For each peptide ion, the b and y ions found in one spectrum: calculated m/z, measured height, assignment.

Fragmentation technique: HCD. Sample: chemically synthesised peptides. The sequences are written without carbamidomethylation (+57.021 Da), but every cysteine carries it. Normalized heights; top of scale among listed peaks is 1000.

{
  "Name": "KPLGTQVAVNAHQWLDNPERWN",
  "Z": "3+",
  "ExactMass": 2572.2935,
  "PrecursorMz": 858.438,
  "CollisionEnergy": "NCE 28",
  "x": [133.0608,226.1550,339.2391,475.2412,497.3082,540.3140,608.8435,672.8727,679.3178,701.3365,724.4352,747.8473,765.9124,783.3658,795.4723,815.3795,822.4545,840.3873,879.9680,889.9215,894.5407,925.4401,930.4064,936.9894,974.9742,1008.5837,1039.0035,1043.4905,1079.6207,1118.0381,1174.5802,1216.6797,1223.1066,1229.5698,1357.6284],
  "height": [158,211,158,105,53,53,526,1000,53,421,53,211,263,105,105,737,158,105,474,53,105,105,421,158,53,53,105,368,368,211,211,105,211,526,158],
  "ion": ["y1","b2","b3","y3","b5","b11^2","b12^2","b13^2","y10^2","y5","b7","y11^2","b14^2","y12^2","b8","y6","b15^2","y13^2","b16^2","y14^2","b9","y15^2","y7","b17^2","y16^2","b10","y17^2","y8","b11","y19^2","y20^2","b12","y21^2","y9","y10"]
}

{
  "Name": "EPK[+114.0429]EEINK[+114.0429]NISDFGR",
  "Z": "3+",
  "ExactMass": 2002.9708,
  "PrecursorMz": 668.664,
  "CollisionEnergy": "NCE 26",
  "x": [175.1190,232.1404,347.6796,379.2088,469.2405,494.2358,525.7700,581.2678,582.7914,639.3335,655.8204,694.3519,703.8548,712.3624,768.3761,808.3948,840.4098,889.4450,954.4527,1050.5327,1164.5756],
  "height": [10,20,10,170,30,130,140,1000,180,70,10,370,100,20,70,360,20,50,30,40,20],
  "ion": ["y1","y2","y6^2","y3","b3","y4","y8^2","y5","y9^2","y10^2","b9^2","y6","y11^2","b10^2","y12^2","y7","b6","y13^2","b7","y8","y9"]
}

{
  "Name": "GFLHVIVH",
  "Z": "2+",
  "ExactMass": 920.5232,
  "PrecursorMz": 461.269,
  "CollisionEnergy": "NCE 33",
  "x": [156.0768,205.0972,255.1452,302.6819,318.1812,359.2239,368.2292,432.7581,455.2401,467.2976,554.3085,604.3566,667.3926,717.4406,766.4610],
  "height": [1000,100,170,340,10,100,140,30,110,180,180,130,100,30,30],
  "ion": ["y1","b2","y2","y5^2","b3","y6^2","y3","y7^2","b4","y4","b5","y5","b6","y6","b7"]
}

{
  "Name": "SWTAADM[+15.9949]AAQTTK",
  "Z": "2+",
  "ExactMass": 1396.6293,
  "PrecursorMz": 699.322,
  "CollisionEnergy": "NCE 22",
  "x": [147.1128,248.1605,274.1186,349.2082,375.1663,446.2034,476.7238,477.2667,512.2424,517.2405,548.3038,562.7662,619.3409,632.2675,655.8059,766.3763,779.3029,850.3400,881.4033,921.3771,952.4404,1023.4775,1049.4357,1124.5253,1150.4834,1251.5310],
  "height": [100,150,1000,380,430,150,70,250,60,170,200,860,180,70,80,170,50,60,560,80,670,630,100,810,40,30],
  "ion": ["y1","y2","b2","y3","b3","b4","y9^2","y4","y10^2","b5","y5","y11^2","y6","b6","y12^2","y7","b7","b8","y8","b9","y9","y10","b10","y11","b11","b12"]
}

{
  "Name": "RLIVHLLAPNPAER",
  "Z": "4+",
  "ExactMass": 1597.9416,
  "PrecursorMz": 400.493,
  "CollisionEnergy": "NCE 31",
  "x": [175.1190,236.6293,304.1616,310.2056,366.7476,375.1987,383.2765,423.2896,458.8082,472.2514,482.3449,564.3560,586.2944,619.4039,732.4879,845.5720,916.6091],
  "height": [190,380,180,870,1000,390,20,670,750,840,200,50,20,330,80,50,70],
  "ion": ["y1","y4^2","y2","b5^2","b6^2","y3","b3","b7^2","b8^2","y4","b4","b10^2","y5","b5","b6","b7","b8"]
}

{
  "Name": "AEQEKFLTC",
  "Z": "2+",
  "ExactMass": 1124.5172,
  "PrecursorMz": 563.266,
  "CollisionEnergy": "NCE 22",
  "x": [179.0485,201.0870,280.0962,329.1456,393.1802,458.1881,463.2260,527.7473,540.2487,586.2831,668.3436,733.3515,797.3862,846.4356,925.4448,947.4833],
  "height": [1000,480,930,140,90,140,690,110,80,100,200,120,340,710,590,730],
  "ion": ["y1","b2","y2","b3","y3","b4","y7^2","y8^2","y4","b5","y5","b6","y6","b7","y7","b8"]
}

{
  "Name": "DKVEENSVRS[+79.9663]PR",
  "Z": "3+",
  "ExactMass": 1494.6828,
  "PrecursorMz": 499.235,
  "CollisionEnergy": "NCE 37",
  "x": [175.1190,244.1292,272.1717,343.1976,358.1665,439.1701,448.2109,512.7322,529.2673,577.2535,595.2712,626.7877,715.3257,781.3716,802.3577],
  "height": [180,170,1000,110,20,20,20,20,80,80,20,90,30,20,20],
  "ion": ["y1","b2","y2","b3","b6^2","y3","y7^2","y8^2","b9^2","y9^2","y4","y10^2","b6","y6","b7"]
}

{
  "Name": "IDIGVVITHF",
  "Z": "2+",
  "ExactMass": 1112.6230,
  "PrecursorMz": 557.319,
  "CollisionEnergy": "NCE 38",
  "x": [166.0863,229.1183,303.1452,342.2024,358.2105,399.2238,404.1928,498.2922,517.2769,597.3607,616.3453,715.4138,772.4352,885.5193,948.5513,1000.5462],
  "height": [80,690,1000,30,10,70,660,30,280,10,280,80,350,110,10,100],
  "ion": ["y1","b2","y2","b3","y6^2","b4","y3","b5","y4","b6","y5","y6","y7","y8","b9","y9"]
}

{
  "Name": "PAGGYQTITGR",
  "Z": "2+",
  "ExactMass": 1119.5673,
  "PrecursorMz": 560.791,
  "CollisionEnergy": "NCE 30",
  "x": [169.0972,175.1190,226.1186,232.1404,283.1401,333.1881,446.2034,446.2722,547.3198,574.2620,675.3784,838.4418,895.4632,952.4847,1023.5218],
  "height": [310,70,130,50,120,130,80,60,260,70,240,160,170,1000,610],
  "ion": ["b2","y1","b3","y2","b4","y3","b5","y4","y5","b6","y6","y7","y8","y9","y10"]
}

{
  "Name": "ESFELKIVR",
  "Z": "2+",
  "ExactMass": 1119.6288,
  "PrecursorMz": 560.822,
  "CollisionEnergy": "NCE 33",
  "x": [175.1190,217.0819,274.1874,314.7289,364.1503,379.2502,387.2714,452.7844,493.1929,496.3004,515.3664,628.4504,757.4930,904.5615,946.5244,991.5935],
  "height": [1000,180,220,110,150,60,550,520,90,510,940,1000,890,460,130,100],
  "ion": ["y1","b2","y2","y5^2","b3","y6^2","y3","y7^2","b4","y8^2","y4","y5","y6","y7","b8","y8"]
}

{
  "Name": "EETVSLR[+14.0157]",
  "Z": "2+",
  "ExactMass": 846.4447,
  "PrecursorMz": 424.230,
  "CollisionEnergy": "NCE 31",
  "x": [189.1346,244.6632,259.0925,302.2187,360.1401,389.2507,488.3191,589.3668,718.4094],
  "height": [340,10,80,160,40,1000,290,440,30],
  "ion": ["y1","y4^2","b2","y2","b3","y3","y4","y5","y6"]
}

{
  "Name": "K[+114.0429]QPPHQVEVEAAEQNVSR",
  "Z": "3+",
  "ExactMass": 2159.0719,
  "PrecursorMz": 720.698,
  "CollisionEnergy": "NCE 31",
  "x": [175.1190,262.1510,371.2037,415.7170,465.2512,475.2623,529.7725,565.3093,579.3067,603.3209,643.8280,679.3466,702.3682,714.8651,732.3635,779.3864,798.3923,803.4006,846.9186,874.4377,895.4450,1003.4803,1102.5487,1231.5913,1330.6598],
  "height": [40,30,220,100,70,40,120,30,60,120,80,90,100,40,150,40,130,230,60,220,1000,230,110,70,60],
  "ion": ["y1","y2","b2","b6^2","b7^2","y4","b8^2","b4","b9^2","y5","b10^2","b11^2","b5","b12^2","y6","b13^2","y14^2","y7","y15^2","y8","y16^2","y9","y10","y11","y12"]
}

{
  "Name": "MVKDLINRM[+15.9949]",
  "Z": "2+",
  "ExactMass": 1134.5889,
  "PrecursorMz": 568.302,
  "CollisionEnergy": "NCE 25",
  "x": [166.0532,231.1162,322.1544,359.2112,436.1973,453.2473,474.2381,485.7787,502.7815,549.2814,587.3221,662.3654,700.4062,777.3923,814.4492,905.4873,1004.5557],
  "height": [90,140,20,40,140,1000,140,70,170,190,90,190,60,480,10,330,40],
  "ion": ["y1","b2","y2","b3","y3","y7^2","b4","b8^2","y8^2","y4","b5","y5","b6","y6","b7","y7","y8"]
}

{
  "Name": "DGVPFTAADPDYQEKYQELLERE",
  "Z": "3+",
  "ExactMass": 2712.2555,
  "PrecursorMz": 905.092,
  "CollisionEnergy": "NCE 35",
  "x": [173.0557,272.1241,304.1616,369.1768,433.2041,546.2882,659.3723,668.8408,732.8701,788.4149,814.4017,871.9152,916.4734,920.4416,977.9551,1013.4736,1048.9922,1079.5367,1099.5160,1173.0503,1207.6317,1221.5767,1336.6743,1464.7329],
  "height": [110,120,110,30,90,140,160,30,10,140,220,40,170,1000,150,130,140,230,260,80,110,100,60,30],
  "ion": ["b2","b3","y2","b4","y3","y4","y5","y10^2","y11^2","y6","y12^2","y13^2","y7","y14^2","y15^2","y16^2","y17^2","y8","y18^2","y19^2","y9","y20^2","y10","y11"]
}